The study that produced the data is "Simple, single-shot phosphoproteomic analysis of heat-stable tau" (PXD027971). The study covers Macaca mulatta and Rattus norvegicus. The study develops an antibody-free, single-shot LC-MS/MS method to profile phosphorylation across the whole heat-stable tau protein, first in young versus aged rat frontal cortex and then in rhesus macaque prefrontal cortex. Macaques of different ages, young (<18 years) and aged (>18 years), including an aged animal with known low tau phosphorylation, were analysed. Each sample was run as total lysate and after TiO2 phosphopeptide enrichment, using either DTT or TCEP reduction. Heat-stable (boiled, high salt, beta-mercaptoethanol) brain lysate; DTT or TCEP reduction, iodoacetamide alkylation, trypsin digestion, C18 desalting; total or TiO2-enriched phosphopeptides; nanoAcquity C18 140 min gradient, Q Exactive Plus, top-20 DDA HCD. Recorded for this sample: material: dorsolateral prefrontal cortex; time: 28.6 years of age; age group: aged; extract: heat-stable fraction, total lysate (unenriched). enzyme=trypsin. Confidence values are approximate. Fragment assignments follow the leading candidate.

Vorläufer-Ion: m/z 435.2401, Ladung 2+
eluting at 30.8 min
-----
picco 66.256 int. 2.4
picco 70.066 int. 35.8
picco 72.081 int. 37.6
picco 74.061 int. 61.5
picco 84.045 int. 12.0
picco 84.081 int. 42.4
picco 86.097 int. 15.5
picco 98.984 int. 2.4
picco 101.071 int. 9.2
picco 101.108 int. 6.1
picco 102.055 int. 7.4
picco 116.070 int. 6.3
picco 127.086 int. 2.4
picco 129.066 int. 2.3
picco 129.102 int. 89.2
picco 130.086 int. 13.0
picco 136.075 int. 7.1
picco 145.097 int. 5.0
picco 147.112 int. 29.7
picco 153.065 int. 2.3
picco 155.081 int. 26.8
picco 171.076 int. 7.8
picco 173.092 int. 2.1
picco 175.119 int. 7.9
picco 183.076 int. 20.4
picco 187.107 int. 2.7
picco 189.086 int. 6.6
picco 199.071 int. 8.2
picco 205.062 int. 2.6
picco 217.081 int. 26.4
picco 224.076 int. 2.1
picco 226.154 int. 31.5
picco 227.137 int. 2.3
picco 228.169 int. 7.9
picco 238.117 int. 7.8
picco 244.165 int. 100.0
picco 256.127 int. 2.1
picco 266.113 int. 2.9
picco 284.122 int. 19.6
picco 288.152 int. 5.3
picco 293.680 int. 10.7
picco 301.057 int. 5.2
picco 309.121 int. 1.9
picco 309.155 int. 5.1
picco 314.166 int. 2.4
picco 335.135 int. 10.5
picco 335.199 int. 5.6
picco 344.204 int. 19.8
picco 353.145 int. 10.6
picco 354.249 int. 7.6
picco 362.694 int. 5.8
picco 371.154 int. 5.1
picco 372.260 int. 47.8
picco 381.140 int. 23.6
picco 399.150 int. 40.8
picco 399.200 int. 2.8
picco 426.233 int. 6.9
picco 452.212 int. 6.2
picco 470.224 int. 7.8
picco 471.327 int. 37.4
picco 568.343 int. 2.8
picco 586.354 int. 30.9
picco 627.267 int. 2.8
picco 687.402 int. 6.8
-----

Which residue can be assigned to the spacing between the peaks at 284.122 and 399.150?
They sit 115.028 apart, and that matches aspartate (D) (residue mass 115.027).

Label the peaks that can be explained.
y1 (147.112); y2 (244.165); y3 (372.260); y4 (471.327); y5 (586.354); y5++ (293.680); y6 (687.402); y6++ (344.204); b2 (183.076); b3 (284.122); b4 (399.150); y1-H2O (129.102); y1-NH3 (130.086); y2-H2O (226.154); y2-NH3 (227.137); y3-H2O (354.249); y5-H2O (568.343); y6-H2O++ (335.199); b3-H2O (266.113); b4-H2O (381.140); a1 (84.045); a2 (155.081); a3 (256.127); a4 (371.154); prec-H2O++ (426.233); internal-AT-CO (145.097); internal-AT (173.092); internal-TD-CO (189.086); internal-TD-H2O (199.071); internal-TD (217.081); internal-VK (228.169); immonium P (70.066); immonium V (72.081); immonium T (74.061); immonium K-NH3 (84.081); immonium Q (101.071); immonium K (101.108)

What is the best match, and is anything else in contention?
(pyro)-QATDVKPK
ID confidence: 99%